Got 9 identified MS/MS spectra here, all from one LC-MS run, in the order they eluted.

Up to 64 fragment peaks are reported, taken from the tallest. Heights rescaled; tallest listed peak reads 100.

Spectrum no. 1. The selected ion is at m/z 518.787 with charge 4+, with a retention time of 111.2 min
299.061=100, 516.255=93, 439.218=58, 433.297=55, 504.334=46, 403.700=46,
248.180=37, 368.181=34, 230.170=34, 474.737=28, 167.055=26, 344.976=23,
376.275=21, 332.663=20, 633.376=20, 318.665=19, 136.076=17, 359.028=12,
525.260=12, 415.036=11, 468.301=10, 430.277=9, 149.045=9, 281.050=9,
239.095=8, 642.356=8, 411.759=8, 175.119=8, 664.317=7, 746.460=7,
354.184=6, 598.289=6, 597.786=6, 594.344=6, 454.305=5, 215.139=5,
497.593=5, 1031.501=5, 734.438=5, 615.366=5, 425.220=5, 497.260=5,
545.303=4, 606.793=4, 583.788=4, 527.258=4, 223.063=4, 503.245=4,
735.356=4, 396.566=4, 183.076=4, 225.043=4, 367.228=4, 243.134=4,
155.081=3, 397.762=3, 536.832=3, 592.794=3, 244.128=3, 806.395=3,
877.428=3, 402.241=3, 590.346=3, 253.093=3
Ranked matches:
* [TMT6plex]-HC[Carbamidomethyl]HAAAATYILEAGK[TMT6plex] isolated at M+1 (very high)
Calculated mass: 2070.1086 Da; Share of listed intensity explained: 60%; Bond coverage: 14 of 14; Taxon: Homo sapiens; Neutral mass: 2071.119 Da (M+1 peak)
Ions assigned: imm Y (136.076), internal-LE-CO (215.139), whole tag (230.170), internal-LE (243.134), internal-AAT (244.128), b_3(2+) (332.663), b_1 (367.228), b_4(2+) (368.181), y_1 (376.275), b_5(2+) (403.700), y_6(2+) (430.277), y_2 (433.297), b_6(2+) (439.218), b_7(2+) (474.737), y_3 (504.334), b_8-H2O(2+) (516.255), b_8(2+) (525.260), b_2 (527.258), b_9-H2O(2+) (597.786), b_9-H2O(2+)+i (598.289), b_9(2+) (606.793), y_4-H2O (615.366), y_4 (633.376), b_3 (664.317), b_4 (735.356), y_5 (746.460), b_5 (806.395), b_6 (877.428), b_8-H2O (1031.501)

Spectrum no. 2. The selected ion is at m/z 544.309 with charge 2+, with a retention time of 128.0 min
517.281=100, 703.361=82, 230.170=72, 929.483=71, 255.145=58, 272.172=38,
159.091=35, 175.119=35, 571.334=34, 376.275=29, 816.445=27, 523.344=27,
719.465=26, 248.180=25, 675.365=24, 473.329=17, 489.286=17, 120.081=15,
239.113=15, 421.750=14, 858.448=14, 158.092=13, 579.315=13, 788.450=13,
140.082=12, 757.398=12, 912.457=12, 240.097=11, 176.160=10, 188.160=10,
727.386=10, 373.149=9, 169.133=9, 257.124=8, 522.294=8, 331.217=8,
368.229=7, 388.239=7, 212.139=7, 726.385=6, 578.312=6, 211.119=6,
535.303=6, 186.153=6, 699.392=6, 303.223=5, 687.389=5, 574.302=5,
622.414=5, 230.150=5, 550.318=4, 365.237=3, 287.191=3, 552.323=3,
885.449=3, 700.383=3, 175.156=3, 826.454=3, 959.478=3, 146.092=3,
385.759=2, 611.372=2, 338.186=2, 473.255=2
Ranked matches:
* [TMT6plex]-TGEWLPR (very high)
Calculated mass: 1086.6025 Da; Share of listed intensity explained: 57%; Bond coverage: 6 of 6; Taxon: Homo sapiens; Neutral mass: 1086.603 Da
Ions assigned: y_1-NH3 (158.092), imm W (159.091), y_1 (175.119), whole tag (230.170), y_2-NH3 (255.145), y_2 (272.172), a_1 (303.223), b_1 (331.217), y_3-NH3 (368.229), internal-GEW (373.149), b_2 (388.239), a_3 (489.286), b_3 (517.281), parent-H2O(2+) (535.303), y_4 (571.334), a_4 (675.365), y_5 (700.383), b_4 (703.361), y_6 (757.398), a_5 (788.450), b_5 (816.445)

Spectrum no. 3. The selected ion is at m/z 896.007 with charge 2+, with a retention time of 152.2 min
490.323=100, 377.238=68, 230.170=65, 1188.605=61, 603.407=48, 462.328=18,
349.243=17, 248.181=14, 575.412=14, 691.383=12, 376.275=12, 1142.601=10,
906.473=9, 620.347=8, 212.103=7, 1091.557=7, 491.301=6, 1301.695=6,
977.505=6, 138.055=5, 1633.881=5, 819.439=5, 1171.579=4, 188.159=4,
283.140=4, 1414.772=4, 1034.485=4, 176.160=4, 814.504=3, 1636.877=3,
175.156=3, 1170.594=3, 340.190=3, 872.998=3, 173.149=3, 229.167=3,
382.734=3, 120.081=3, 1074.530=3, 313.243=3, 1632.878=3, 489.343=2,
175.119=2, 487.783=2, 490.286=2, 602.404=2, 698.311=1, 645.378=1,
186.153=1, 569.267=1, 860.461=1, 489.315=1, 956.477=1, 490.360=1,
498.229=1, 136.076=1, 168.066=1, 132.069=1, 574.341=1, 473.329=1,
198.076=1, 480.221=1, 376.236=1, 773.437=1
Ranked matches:
* [TMT6plex]-FLIPNASQAES[Formyl]K[TMT6plex] (high)
Calculated mass: 1789.9980 Da; Share of listed intensity explained: 83%; Bond coverage: 11 of 11; Taxon: Homo sapiens; Neutral mass: 1789.999 Da
Ions assigned: imm F (120.081), internal-PN (212.103), whole tag (230.170), internal-PNA (283.140), a_1 (349.243), y_1 (376.275), b_1 (377.238), a_2 (462.328), b_2 (490.323), y_2 (491.301), internal-PNASQ (498.229), internal-PNASQA (569.267), a_3 (575.412), b_3 (603.407), y_3 (620.347), y_4 (691.383), b_5 (814.504), y_5 (819.439), y_6 (906.473), y_7 (977.505), y_8-NH3 (1074.530), y_8 (1091.557), y_9-H2O (1170.594), y_9-NH3 (1171.579), y_9 (1188.605), y_10 (1301.695), y_11 (1414.772)

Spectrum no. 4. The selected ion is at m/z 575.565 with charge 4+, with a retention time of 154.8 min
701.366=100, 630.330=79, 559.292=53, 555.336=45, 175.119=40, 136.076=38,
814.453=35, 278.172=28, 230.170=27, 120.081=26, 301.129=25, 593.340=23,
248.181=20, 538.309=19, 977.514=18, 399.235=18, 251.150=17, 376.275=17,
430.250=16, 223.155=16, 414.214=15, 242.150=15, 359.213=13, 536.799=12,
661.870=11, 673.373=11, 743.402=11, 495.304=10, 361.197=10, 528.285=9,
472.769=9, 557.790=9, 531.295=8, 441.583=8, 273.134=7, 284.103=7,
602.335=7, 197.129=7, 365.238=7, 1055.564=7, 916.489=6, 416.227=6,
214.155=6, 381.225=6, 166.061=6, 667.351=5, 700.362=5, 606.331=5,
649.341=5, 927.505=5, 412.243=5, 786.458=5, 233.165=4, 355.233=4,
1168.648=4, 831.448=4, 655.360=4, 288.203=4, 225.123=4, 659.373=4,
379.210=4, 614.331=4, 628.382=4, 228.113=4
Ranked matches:
* [TMT6plex]-EAEAAIYHLQLFEE[Dehydrated]LRR (high)
Calculated mass: 2298.2324 Da; Share of listed intensity explained: 86%; Bond coverage: 13 of 16; Taxon: Homo sapiens; Neutral mass: 2298.231 Da
Ions assigned: imm F (120.081), imm Y (136.076), y_1 (175.119), internal-E[Dehydrated]L-CO (197.129), internal-LQ-CO (214.155), internal-HL-CO (223.155), internal-E[Dehydrated]L (225.123), whole tag (230.170), internal-LQ (242.150), internal-HL (251.150), internal-YH-CO (273.134), y_4(2+) (278.172), internal-YH (301.129), internal-LQL (355.233), b_1 (359.213), internal-HLQ (379.210), internal-E[Dehydrated]LR (381.225), b_2-H2O (412.243), internal-IYH (414.214), y_6(2+) (416.227), b_2 (430.250), y_10(3+) (441.583), y_7(2+) (472.769), y_8-NH3(2+) (528.285), a_3 (531.295), y_8(2+) (536.799), y_4-NH3 (538.309), y_4 (555.336), b_8(2+) (557.790), b_3 (559.292), y_9(2+) (593.340), a_4 (602.335), b_9(2+) (614.331), b_4 (630.330), y_10(2+) (661.870), y_5-NH3 (667.351), a_5 (673.373), b_5 (701.366), y_11(2+) (743.402), a_6 (786.458), b_6 (814.453), y_6 (831.448), y_7-NH3 (927.505), b_7 (977.514), y_8-NH3 (1055.564), y_9-NH3 (1168.648)

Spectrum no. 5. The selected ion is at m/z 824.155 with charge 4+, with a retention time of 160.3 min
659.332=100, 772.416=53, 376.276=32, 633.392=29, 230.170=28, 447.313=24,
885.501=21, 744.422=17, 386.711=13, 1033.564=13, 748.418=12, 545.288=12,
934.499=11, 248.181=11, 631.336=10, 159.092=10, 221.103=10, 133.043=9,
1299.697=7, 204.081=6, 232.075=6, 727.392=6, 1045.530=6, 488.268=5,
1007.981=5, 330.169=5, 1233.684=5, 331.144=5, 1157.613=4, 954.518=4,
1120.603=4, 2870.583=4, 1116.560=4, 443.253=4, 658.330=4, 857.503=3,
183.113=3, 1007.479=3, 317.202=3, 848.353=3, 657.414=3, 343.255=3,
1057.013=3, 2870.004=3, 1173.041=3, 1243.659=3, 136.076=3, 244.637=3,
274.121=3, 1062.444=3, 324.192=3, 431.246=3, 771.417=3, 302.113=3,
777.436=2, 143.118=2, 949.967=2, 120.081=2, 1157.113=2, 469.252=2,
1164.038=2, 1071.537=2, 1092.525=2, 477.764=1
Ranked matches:
* [TMT6plex]-SNGGNLLC[Carbamidomethyl]AVDESNDHM[Oxidation]LSVWDWAK[TMT6plex] isolated at M+1 (high)
Calculated mass: 3291.5694 Da; Share of listed intensity explained: 76%; Bond coverage: 17 of 24; Taxon: Homo sapiens; Neutral mass: 3292.591 Da (M+1 peak)
Ions assigned: imm C(cam) (133.043), imm W (159.092), internal-C[Carbamidomethyl]A-CO (204.081), whole tag (230.170), internal-C[Carbamidomethyl]A (232.075), internal-LC[Carbamidomethyl] (274.121), internal-WD (302.113), b_1 (317.202), internal-C[Carbamidomethyl]AV (331.144), y_1 (376.276), b_2 (431.246), y_2 (447.313), b_3 (488.268), b_4 (545.288), a_5 (631.336), y_3 (633.392), b_5 (659.332), a_6 (744.422), y_4 (748.418), b_6 (772.416), a_7 (857.503), b_7 (885.501), y_5 (934.499), y_6 (1033.564), b_8 (1045.530), b_9 (1116.560), y_7 (1120.603), y_8 (1233.684)

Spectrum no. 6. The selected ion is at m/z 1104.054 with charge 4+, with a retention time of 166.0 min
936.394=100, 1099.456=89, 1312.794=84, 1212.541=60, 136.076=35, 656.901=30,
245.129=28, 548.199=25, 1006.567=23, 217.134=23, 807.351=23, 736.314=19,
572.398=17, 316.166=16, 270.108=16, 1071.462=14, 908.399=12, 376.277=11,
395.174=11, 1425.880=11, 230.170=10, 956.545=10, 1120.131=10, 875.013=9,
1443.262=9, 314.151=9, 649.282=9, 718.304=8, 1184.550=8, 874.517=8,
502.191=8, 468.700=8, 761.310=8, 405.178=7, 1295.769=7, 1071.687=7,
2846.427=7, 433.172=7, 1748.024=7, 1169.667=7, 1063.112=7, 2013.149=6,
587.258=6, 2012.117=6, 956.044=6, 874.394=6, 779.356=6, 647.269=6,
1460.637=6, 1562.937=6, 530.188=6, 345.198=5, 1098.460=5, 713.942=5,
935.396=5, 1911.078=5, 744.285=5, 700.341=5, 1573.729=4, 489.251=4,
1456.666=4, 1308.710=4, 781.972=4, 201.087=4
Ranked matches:
* [TMT6plex]-DGSC[Carbamidomethyl]SAEYIPFAPGDYDVNITYGGAHIPGSPFRVPVK[TMT6plex] isolated at M+1 (very high)
Calculated mass: 4411.1989 Da; Share of listed intensity explained: 88%; Bond coverage: 23 of 36; Taxon: Homo sapiens; Neutral mass: 4412.187 Da (M+1 peak)
Ions assigned: imm Y (136.076), internal-AE (201.087), internal-PF-CO (217.134), whole tag (230.170), internal-PF (245.129), internal-PGD (270.108), internal-PFA (316.166), b_1 (345.198), y_1 (376.277), internal-PGDY (433.172), b_3 (489.251), internal-PGDYD (548.199), y_3 (572.398), internal-PGDYDV (647.269), b_4 (649.282), y_10(2+) (656.901), b_5-H2O (718.304), b_5 (736.314), a_6 (779.356), y_12(2+) (781.972), b_6 (807.351), y_15(2+) (874.517), y_15(2+)+i (875.013), a_7 (908.399), b_7 (936.394), y_16(2+) (956.044), y_16(2+)+i (956.545), y_17(2+) (1006.567), y_18(2+) (1063.112), a_8 (1071.462), y_7 (1071.687), b_8 (1099.456), y_19(2+) (1120.131), y_20(2+) (1169.667), a_9 (1184.550), b_9 (1212.541), y_10-NH3 (1295.769), y_22(2+) (1308.710), y_10 (1312.794), y_11 (1425.880), y_25(2+) (1443.262), b_11 (1456.666), y_12 (1562.937), y_15 (1748.024), y_16 (1911.078), y_17 (2012.117)

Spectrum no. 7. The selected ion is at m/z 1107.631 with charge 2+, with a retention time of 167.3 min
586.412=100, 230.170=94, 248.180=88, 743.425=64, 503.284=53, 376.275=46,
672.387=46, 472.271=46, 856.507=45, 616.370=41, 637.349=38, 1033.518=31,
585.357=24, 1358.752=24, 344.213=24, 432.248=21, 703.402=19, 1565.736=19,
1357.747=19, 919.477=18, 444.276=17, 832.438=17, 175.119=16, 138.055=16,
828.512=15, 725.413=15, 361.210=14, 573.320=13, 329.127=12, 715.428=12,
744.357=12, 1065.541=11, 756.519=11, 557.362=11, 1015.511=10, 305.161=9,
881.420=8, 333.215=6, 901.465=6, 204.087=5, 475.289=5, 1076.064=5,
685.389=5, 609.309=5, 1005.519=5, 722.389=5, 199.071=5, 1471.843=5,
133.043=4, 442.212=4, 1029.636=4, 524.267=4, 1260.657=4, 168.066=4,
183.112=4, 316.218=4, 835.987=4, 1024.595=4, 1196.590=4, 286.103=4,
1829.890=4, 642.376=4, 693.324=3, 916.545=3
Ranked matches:
* [TMT6plex]-NQLSALPAC[Carbamidomethyl]LC[Carbamidomethyl]GLPLK[TMT6plex] isolated at M+1 (very high)
Calculated mass: 2212.2478 Da; Share of listed intensity explained: 54%; Bond coverage: 12 of 15; Taxon: Homo sapiens; Neutral mass: 2213.247 Da (M+1 peak)
Ions assigned: imm C(cam) (133.043), whole tag (230.170), a_1 (316.218), internal-PAC[Carbamidomethyl] (329.127), b_1 (344.213), y_1 (376.275), internal-LPAC[Carbamidomethyl] (442.212), a_2 (444.276), b_2 (472.271), a_3 (557.362), b_3 (585.357), y_3 (586.412), b_4 (672.387), a_5 (715.428), b_5-H2O (725.413), b_5 (743.425), y_5 (756.519), a_6 (828.512), b_6 (856.507), y_6 (916.545), b_8 (1024.595), y_7 (1029.636), y_10 (1357.747), y_10+i (1358.752)

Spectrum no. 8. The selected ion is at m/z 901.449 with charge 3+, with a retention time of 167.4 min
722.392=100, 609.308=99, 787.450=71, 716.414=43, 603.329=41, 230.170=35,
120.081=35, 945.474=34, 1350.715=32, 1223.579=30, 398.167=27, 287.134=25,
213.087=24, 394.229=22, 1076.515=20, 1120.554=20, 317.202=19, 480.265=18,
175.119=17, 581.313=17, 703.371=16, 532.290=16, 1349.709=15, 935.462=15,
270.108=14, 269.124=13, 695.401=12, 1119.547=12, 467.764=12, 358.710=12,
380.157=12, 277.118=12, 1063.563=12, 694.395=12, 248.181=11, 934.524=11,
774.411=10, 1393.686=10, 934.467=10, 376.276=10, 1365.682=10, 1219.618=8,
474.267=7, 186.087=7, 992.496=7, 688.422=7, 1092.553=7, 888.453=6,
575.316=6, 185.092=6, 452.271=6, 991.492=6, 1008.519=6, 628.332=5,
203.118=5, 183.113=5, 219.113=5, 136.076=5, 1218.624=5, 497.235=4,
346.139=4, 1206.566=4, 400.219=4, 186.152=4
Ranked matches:
* [TMT6plex]-SSQALAFESSAGIFMGNAGATGLER isolated at M+1 (very high)
Calculated mass: 2700.3380 Da; Share of listed intensity explained: 47%; Bond coverage: 18 of 24; Taxon: Homo sapiens; Neutral mass: 2701.325 Da (M+1 peak)
Ions assigned: imm F (120.081), y_1 (175.119), internal-NA (186.087), internal-AF (219.113), whole tag (230.170), internal-FE (277.118), y_2-NH3 (287.134), b_1 (317.202), y_3-NH3 (400.219), y_4 (474.267), b_3 (532.290), y_5 (575.316), b_4 (603.329), a_5 (688.422), y_7 (703.371), b_5 (716.414), y_8 (774.411), b_6 (787.450), y_9 (888.453), b_7 (934.524), y_10 (945.474), b_8 (1063.563), y_11 (1076.515), y_12-NH3 (1206.566), b_10-H2O (1219.618), y_12 (1223.579), b_12 (1365.682), y_14 (1393.686)

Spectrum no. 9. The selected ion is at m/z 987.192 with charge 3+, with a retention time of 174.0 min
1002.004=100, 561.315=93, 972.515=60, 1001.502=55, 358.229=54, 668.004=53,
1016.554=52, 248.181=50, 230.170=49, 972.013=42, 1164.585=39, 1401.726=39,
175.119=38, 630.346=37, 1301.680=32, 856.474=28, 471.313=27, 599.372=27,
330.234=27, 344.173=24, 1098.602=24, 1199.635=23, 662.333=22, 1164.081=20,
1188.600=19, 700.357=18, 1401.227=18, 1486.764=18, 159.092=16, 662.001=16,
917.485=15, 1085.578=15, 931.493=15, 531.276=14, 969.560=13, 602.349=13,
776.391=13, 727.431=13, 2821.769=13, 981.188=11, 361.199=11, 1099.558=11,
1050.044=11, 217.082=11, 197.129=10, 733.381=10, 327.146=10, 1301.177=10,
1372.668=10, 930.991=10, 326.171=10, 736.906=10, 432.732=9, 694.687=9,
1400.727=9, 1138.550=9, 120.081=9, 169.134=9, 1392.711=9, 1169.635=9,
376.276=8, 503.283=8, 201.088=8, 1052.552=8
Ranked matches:
* [TMT6plex]-QLQQELEAFRGQLGDVGALDTVWR isolated at M+1 (very high)
Calculated mass: 2957.5562 Da; Share of listed intensity explained: 55%; Bond coverage: 17 of 23; Taxon: Homo sapiens; Neutral mass: 2958.554 Da (M+1 peak)
Ions assigned: imm F (120.081), imm W (159.092), y_1 (175.119), internal-EA (201.088), internal-DT (217.082), whole tag (230.170), a_1 (330.234), y_2-NH3 (344.173), b_1 (358.229), y_2 (361.199), b_2 (471.313), y_4 (561.315), b_3 (599.372), b_4 (727.431), b_10(2+) (736.906), b_5 (856.474), y_8 (917.485), y_17(2+) (930.991), y_17(2+)+i (931.493), b_6 (969.560), b_15(2+) (972.013), b_15(2+)+i (972.515), parent-NH3(3+) (981.188), y_9 (1016.554), b_18(2+) (1085.578), b_7 (1098.602), b_8 (1169.635), y_11 (1188.600), b_20(2+) (1199.635), y_23(2+) (1301.177), y_12 (1301.680), y_14 (1486.764)

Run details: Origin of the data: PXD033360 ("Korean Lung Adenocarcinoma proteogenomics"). Organism of origin: Homo sapiens. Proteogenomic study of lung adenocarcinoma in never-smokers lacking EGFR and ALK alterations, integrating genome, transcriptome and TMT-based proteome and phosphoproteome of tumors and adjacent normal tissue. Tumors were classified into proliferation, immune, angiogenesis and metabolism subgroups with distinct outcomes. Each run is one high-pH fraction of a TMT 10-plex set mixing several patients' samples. Recorded for this sample: material: lung tissue; clinical group: never-smoker lung adenocarcinoma without EGFR or ALK alteration; extract: tryptic peptides, high-pH reversed-phase fraction, global proteome; fraction: 21. The proteins underwent trypsin digestion. Instrument: Q Exactive, HCD.